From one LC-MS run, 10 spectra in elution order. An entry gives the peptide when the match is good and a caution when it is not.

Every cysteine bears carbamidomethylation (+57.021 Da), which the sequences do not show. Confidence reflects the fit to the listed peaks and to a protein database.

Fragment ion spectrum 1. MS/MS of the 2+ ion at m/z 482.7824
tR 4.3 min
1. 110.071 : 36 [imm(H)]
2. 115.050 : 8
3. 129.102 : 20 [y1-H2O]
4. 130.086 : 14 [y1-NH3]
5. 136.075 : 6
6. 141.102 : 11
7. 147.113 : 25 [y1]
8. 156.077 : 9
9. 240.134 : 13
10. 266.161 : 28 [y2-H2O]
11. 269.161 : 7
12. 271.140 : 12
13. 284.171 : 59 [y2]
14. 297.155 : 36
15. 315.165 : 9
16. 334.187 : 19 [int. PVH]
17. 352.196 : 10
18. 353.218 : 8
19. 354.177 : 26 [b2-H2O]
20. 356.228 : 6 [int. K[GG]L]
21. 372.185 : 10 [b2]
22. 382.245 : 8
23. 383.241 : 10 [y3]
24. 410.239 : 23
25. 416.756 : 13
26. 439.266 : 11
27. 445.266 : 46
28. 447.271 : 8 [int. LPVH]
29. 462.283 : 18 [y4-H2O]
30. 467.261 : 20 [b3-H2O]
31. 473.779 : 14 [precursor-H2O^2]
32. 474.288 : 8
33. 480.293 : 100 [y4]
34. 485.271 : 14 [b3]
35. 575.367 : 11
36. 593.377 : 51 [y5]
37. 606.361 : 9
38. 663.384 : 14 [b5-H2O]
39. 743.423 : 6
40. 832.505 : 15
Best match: EK[GG]LPVHK
Est. probability: 98%
Also possible: n/a
Theoretical neutral mass: 963.5502 Da
Bonds covered: 5 of 6
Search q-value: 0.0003

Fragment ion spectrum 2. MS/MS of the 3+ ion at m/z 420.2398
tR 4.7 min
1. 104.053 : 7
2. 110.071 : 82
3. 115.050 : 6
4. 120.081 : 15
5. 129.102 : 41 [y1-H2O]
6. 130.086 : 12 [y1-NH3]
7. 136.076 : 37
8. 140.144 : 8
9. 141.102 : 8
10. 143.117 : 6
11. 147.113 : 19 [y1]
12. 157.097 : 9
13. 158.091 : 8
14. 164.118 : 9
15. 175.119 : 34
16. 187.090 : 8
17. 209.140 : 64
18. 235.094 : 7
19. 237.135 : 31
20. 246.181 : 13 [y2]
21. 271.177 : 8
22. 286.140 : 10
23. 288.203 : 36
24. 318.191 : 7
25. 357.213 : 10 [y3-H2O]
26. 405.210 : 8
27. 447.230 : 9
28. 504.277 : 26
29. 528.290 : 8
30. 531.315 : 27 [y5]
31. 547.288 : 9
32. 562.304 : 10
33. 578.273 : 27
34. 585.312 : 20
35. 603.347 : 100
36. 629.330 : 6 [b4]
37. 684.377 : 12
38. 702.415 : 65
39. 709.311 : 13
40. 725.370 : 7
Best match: K[GG]KEEVGVEVK
Est. probability: 65%
Also possible: KK[GG]EEVGVEVK, 25%
These differ only in where the modification sits.
Protein: F-box only protein 21 (Fbxo21, Q8VDH1)

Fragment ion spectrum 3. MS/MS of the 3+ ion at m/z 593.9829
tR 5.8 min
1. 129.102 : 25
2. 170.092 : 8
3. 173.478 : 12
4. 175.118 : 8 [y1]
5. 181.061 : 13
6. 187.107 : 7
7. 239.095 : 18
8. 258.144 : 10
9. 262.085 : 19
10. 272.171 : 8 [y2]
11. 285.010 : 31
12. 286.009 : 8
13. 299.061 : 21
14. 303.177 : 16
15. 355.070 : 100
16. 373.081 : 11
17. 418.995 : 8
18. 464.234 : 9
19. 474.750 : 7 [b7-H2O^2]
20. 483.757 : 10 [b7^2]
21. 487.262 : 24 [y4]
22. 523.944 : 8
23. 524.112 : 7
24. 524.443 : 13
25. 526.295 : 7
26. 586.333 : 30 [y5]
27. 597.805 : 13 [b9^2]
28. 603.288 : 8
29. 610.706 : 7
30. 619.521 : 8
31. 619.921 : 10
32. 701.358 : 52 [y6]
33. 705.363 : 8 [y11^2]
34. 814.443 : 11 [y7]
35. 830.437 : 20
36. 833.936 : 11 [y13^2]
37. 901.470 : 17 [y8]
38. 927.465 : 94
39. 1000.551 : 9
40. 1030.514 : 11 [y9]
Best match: IKEHK[GG]ESLDVTNPR
Est. probability: 85%
Also possible: IK[GG]EHKESLDVTNPR, 10%
These differ only in where the modification sits.
Theoretical neutral mass: 1778.9275 Da
Bonds covered: 10 of 13
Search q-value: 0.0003
Protein: Cytochrome P450 2C29 (Cyp2c29, Q64458)

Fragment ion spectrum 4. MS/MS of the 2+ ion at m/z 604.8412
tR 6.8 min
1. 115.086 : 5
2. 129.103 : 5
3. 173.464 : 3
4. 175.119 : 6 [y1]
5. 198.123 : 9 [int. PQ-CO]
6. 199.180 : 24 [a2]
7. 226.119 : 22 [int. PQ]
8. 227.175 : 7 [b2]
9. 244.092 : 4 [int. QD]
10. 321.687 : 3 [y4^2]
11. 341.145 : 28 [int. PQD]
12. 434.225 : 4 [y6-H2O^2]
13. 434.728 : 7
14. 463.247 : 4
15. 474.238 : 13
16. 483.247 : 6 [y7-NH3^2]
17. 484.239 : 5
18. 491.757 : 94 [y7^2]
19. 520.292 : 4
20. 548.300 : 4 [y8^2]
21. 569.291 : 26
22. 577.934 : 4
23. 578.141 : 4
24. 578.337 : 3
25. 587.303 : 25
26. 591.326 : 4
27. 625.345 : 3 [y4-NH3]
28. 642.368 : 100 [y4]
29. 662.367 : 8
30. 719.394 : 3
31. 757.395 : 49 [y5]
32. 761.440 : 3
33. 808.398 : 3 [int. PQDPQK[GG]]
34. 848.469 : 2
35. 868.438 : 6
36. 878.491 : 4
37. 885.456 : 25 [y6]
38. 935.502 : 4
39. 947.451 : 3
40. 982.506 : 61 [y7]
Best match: LLPQDPQK[GG]R
Est. probability: 99%
Also possible: n/a
Theoretical neutral mass: 1207.6673 Da
Bonds covered: 6 of 8
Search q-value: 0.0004
Protein: Maleylacetoacetate isomerase (Gstz1, Q9WVL0)

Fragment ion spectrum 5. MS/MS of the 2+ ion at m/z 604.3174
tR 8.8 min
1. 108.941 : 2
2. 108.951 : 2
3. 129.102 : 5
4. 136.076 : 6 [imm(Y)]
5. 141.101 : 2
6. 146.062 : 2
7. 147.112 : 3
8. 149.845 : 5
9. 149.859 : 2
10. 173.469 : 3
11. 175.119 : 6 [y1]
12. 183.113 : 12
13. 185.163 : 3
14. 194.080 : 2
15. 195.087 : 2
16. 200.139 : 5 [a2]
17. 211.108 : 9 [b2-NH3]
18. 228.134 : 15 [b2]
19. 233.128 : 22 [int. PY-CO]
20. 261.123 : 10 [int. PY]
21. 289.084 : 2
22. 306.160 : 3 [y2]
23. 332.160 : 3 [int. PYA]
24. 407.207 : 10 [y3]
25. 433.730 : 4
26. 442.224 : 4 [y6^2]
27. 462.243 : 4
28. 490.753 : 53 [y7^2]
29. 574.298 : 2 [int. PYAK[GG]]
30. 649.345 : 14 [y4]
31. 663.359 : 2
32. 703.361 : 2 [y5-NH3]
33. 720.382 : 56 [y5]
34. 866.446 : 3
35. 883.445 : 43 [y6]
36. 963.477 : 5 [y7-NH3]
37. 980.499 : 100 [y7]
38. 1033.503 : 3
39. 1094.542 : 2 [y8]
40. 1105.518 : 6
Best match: LNPYAK[GG]TMR
Est. probability: 99%
Also possible: n/a
Theoretical neutral mass: 1206.6179 Da
Bonds covered: 8 of 8
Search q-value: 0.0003
Protein: Large ribosomal subunit protein uL4 (Rpl4, Q9D8E6)

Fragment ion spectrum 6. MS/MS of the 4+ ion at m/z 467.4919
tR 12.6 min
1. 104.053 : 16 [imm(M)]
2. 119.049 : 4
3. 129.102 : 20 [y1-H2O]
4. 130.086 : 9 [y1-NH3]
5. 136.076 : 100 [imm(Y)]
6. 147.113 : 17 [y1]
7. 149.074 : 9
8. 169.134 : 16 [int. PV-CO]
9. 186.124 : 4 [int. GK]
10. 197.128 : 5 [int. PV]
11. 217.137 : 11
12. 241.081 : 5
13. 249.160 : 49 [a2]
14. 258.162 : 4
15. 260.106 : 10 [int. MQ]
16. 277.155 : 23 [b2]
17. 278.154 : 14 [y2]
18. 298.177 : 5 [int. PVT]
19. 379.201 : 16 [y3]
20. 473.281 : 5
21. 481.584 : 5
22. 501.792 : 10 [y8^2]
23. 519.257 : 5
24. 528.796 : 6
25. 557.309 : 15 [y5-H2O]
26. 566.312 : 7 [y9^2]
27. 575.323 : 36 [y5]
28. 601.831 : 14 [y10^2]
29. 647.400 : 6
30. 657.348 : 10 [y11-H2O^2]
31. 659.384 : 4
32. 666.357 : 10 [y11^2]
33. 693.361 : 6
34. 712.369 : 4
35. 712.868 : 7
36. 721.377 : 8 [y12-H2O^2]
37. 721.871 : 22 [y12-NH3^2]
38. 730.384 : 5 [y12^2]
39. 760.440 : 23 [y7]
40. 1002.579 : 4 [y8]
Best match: YLMQEAEK[GG]GKPVTMK
Est. probability: 95%
Also possible: n/a
Theoretical neutral mass: 1865.9379 Da
Bonds covered: 11 of 14
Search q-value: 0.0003
Protein: Cytochrome P450 3A41 (Cyp3a41a, Q9JMA7)

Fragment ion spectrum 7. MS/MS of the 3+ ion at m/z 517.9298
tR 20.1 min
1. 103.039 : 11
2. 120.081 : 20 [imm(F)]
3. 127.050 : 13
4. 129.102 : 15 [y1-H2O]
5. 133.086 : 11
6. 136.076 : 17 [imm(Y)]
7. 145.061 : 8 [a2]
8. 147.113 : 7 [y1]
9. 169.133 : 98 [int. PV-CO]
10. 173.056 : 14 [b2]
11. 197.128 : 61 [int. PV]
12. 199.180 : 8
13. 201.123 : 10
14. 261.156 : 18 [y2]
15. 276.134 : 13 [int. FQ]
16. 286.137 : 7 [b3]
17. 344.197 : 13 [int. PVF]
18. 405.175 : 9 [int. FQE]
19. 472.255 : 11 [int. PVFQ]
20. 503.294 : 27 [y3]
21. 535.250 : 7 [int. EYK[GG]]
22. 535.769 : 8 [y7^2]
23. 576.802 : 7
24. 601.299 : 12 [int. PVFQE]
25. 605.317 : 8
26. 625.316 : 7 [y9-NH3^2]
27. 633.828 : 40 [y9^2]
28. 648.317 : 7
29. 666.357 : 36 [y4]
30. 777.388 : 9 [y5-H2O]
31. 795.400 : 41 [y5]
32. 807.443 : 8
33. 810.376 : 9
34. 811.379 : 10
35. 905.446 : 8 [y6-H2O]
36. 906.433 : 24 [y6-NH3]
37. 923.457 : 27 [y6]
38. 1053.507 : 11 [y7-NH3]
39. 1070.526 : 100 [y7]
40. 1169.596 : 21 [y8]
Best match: GDIPVFQEYK[GG]NK
Est. probability: 99%
Also possible: n/a
Theoretical neutral mass: 1550.7729 Da
Bonds covered: 10 of 11
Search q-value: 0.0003
Protein: Cytochrome P450 2E1 (Cyp2e1, Q05421)

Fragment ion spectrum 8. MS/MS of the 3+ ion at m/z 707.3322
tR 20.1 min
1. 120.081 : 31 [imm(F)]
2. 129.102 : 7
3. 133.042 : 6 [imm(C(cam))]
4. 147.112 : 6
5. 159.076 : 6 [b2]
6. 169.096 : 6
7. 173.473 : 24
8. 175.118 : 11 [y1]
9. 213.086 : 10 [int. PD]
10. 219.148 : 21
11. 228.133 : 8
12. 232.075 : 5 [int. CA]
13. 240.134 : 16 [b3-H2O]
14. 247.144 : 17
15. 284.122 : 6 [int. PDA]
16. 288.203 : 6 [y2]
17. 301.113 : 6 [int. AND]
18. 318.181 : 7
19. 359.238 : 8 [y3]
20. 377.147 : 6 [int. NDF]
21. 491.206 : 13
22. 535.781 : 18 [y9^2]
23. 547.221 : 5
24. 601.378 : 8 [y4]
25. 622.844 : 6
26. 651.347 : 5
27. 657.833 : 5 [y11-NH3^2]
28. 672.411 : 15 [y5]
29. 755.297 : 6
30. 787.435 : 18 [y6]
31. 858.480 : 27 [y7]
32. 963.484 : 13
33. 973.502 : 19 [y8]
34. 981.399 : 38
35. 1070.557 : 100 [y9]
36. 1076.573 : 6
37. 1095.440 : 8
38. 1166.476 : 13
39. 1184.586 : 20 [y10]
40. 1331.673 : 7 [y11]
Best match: GTVCAANDFNPDADAK[GG]ALR
Est. probability: 99%
Also possible: n/a
Theoretical neutral mass: 2118.9753 Da
Bonds covered: 12 of 18
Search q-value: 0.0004

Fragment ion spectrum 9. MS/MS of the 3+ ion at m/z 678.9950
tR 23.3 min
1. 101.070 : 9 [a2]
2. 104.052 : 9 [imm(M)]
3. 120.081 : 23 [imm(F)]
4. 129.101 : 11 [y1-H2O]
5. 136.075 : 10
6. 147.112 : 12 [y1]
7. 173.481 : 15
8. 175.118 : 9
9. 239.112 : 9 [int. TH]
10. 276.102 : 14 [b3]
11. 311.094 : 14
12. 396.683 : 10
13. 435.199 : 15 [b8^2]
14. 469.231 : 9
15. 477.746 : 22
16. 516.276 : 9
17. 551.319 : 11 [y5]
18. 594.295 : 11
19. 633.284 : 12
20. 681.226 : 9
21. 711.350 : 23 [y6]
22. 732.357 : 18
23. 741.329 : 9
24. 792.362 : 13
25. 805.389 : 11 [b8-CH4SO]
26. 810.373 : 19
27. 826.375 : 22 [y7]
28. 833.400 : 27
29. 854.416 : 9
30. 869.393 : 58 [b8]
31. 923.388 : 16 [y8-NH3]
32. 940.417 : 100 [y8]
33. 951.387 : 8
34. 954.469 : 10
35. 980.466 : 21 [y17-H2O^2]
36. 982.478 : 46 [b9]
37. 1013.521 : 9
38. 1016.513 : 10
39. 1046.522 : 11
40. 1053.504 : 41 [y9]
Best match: GAM[Oxidation]ITHQNIINDCSGFIK
Est. probability: 90%
Also possible: n/a
Theoretical neutral mass: 2033.9663 Da
Bonds covered: 8 of 17
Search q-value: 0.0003
Protein: Long-chain-fatty-acid--CoA ligase 1 (Acsl1, P41216)

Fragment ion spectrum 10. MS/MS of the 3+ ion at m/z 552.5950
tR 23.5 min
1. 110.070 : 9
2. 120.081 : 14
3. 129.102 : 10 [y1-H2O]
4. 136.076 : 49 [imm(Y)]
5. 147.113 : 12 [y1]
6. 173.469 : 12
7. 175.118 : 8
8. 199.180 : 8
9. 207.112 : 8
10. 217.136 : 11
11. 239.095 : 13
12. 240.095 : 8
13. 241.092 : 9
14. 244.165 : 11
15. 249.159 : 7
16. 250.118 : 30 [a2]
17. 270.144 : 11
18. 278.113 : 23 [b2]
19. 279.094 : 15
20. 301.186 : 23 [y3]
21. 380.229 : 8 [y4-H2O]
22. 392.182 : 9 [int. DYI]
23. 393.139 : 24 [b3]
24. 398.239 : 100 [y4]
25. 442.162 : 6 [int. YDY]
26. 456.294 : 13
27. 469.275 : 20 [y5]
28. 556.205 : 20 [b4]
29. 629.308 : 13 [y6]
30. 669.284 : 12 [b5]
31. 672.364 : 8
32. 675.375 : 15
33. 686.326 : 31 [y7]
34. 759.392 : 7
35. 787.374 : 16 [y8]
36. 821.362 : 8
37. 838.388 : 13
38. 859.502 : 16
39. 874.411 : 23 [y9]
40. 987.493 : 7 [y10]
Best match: NYDYILSTGCAPPGK
Est. probability: 99%
Also possible: n/a
Theoretical neutral mass: 1654.7661 Da
Bonds covered: 12 of 14
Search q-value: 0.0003
Protein: Glycine N-methyltransferase (Gnmt, Q9QXF8)

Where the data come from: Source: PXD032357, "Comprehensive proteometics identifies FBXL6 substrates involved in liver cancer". Organism(s): Mus musculus. Sample conditions: material: liver tissue; health: normal tissue. Digestion was done with trypsin. Spectra from Orbitrap Fusion, fragmentation method HCD.